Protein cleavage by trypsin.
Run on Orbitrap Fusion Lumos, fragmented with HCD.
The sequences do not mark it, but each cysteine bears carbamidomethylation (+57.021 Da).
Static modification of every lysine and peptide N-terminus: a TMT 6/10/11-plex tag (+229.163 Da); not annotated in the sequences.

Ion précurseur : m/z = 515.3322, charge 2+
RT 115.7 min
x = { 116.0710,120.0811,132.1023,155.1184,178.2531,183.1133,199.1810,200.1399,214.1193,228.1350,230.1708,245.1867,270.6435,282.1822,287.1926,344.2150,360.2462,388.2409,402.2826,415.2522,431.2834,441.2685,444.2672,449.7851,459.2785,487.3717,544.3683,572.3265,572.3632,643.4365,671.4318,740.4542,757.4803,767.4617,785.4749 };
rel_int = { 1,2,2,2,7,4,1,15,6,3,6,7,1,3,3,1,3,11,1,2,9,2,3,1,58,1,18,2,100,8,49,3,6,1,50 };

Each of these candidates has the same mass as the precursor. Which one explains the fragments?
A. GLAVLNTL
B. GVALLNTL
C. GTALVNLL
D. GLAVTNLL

The answer is C, GTALVNLL.

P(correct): 0.99
Fragment annotation: 572.3632 (b4); 459.2785 (b3); 785.4749 (b6); 671.4318 (b5); 544.3683 (a4); 200.1399 (int NL-28); 388.2409 (b2); 431.2834 (a3); 643.4365 (a5); 245.1867 (y2); 230.1708 (tag ion); 757.4803 (a6); 214.1193 (int VN); 228.1350 (int NL); 287.1926 (b1); 360.2462 (a2); 132.1023 (y1); 441.2685 (b3-18); 767.4617 (b6-18)